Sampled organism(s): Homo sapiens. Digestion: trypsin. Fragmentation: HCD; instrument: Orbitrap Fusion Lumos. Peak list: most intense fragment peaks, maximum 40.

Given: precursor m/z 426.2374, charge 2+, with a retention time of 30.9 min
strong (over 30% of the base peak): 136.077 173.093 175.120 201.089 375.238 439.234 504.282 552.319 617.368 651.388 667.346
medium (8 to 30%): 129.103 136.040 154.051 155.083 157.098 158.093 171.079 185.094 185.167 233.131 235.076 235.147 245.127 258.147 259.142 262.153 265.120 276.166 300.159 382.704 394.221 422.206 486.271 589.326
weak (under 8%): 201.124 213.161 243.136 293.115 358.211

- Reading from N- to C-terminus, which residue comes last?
  Arginine, written R.

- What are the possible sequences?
  AQ[+0.9840]VIYTR 98%

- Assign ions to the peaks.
  - 136.077: imm. Y
- 158.093: y1-NH3
- 173.093: a2
- 175.120: y1
- 185.167: int. VI-CO
- 201.089: b2
- 213.161: int. VI
- 259.142: y2-NH3
- 265.120: int. YT
- 276.166: y2
- 300.159: b3
- 422.206: y3-NH3
- 439.234: y3
- 552.319: y4
- 651.388: y5